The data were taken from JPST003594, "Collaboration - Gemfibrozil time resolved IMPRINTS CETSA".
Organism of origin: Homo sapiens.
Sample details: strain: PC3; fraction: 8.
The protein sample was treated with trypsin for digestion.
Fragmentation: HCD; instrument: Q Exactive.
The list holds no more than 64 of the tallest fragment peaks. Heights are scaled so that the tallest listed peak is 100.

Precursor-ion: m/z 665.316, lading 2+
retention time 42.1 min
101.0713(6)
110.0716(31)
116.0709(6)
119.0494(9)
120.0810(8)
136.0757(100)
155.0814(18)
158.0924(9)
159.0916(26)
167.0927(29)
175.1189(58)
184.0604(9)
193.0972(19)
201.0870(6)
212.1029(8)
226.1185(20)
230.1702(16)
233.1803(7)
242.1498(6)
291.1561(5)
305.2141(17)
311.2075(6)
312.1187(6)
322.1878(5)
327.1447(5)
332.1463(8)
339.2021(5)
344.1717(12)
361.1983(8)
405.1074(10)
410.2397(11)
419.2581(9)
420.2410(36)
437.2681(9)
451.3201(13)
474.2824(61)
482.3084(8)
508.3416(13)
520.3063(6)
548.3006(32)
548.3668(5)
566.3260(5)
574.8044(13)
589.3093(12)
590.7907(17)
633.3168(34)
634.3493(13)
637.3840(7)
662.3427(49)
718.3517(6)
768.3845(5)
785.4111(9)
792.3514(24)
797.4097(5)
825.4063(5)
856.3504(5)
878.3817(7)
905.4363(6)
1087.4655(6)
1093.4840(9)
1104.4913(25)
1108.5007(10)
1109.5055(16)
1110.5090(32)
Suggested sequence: [TMTpro]-M[Oxidation]C[Carbamidomethyl]EDLWR
Chance of being right: 99%
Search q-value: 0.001 | Organism: Homo sapiens
Annotated peaks:
158.09 → y1-17
159.09 → imm W
175.12 → y1
305.21 → tag ion
344.17 → y2-17
361.20 → y2
405.11 → int C[Carbamidomethyl]ED
474.28 → y3
589.31 → y4
633.32 → parent-64^2
718.35 → y5
792.35 → b4-64
856.35 → b4
878.38 → y6
905.44 → b5-64